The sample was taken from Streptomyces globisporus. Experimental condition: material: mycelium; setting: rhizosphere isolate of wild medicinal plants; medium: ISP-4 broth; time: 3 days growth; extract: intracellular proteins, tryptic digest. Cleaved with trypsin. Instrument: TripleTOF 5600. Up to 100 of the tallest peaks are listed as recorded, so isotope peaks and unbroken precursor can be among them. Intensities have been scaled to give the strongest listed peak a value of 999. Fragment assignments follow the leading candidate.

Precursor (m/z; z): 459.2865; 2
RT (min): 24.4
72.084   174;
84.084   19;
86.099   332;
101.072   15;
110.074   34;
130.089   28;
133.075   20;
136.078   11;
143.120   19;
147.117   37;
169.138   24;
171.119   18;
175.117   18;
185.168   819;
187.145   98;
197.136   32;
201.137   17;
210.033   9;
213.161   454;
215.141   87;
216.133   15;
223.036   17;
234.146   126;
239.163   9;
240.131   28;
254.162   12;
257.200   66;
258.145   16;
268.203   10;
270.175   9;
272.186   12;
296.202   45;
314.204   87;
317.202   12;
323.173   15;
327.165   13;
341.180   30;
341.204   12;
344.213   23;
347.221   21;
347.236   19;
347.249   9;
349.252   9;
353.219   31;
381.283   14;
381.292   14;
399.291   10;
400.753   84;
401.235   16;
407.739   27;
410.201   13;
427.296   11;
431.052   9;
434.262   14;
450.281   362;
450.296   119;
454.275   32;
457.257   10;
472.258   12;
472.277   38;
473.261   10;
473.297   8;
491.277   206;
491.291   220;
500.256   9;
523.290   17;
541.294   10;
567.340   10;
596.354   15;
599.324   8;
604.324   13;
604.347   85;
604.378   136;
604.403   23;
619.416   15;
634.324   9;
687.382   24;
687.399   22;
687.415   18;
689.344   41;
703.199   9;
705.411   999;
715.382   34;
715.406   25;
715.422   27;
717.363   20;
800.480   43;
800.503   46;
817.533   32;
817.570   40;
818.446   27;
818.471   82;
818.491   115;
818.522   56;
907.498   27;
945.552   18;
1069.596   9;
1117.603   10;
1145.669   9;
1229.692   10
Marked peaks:
m/z 86.099: imm. L/I
m/z 130.089: y1-NH3
m/z 185.168: a2
m/z 187.145: internal LT-CO
m/z 213.161: b2
m/z 215.141: internal LT
m/z 216.133: y2-H2O
m/z 234.146: y2
m/z 258.145: internal IGS
m/z 296.202: b3-H2O
m/z 314.204: b3
m/z 344.213: y7-H2O++
m/z 347.236: y3
m/z 400.753: y8-H2O++
m/z 401.235: y8-NH3++
m/z 427.296: b4
m/z 434.262: y4
m/z 450.281: prec-H2O++
m/z 491.277: y5
m/z 604.378: y6
m/z 687.399: y7-H2O
m/z 705.411: y7
m/z 800.480: y8-H2O
m/z 818.491: y8
Ranked matches:
1. VLTIGSLSK | very strong
Mods: none | Calculated monoisotopic mass: 916.5593 Da | Cleavages seen: 7 of 8 | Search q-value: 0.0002 | Measured neutral mass: 916.558 Da | Residues the ladder does not order: S8-K9